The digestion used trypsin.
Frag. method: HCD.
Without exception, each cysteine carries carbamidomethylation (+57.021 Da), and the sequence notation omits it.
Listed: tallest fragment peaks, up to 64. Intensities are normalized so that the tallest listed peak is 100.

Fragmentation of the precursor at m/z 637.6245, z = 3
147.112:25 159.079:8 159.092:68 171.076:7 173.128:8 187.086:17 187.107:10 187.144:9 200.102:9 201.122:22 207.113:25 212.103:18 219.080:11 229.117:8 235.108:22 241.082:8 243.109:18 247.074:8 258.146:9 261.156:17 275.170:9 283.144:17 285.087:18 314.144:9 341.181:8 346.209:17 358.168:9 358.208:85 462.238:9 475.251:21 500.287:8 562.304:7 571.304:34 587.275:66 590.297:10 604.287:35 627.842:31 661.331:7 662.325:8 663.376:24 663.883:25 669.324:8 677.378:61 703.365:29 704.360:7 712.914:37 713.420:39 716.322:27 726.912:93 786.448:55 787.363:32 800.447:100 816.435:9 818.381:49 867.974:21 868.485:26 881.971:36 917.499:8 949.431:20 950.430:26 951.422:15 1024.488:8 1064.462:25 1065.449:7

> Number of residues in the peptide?
16 residues long.

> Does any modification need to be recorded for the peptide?
No, none to report.

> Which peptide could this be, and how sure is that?
FSINQAWDMDVEEAQK (prob. 0.99)

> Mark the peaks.
147.112 y1+ +K, 275.170 y2+ +Q, 346.209 y3+ +A, 475.251 y4+ +E, 604.287 y5+ +E, 703.365 y6+ +V, 818.381 y7+ +D, 949.431 y8+ +M, 1064.462 y9+ +D, 235.108 b2+ +FS, 462.238 b4+ +IN, 590.297 b5+ +Q, 661.331 b6+ +A, 258.146 y2-NH3+, 587.275 y5-NH3+, 716.322 y12-H2O++, 207.113 a2+, 314.144 int. NQA, 159.092 immonium W

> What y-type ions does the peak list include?
y1, y2, y3, y4, y5, y6, y7, y8 and y9.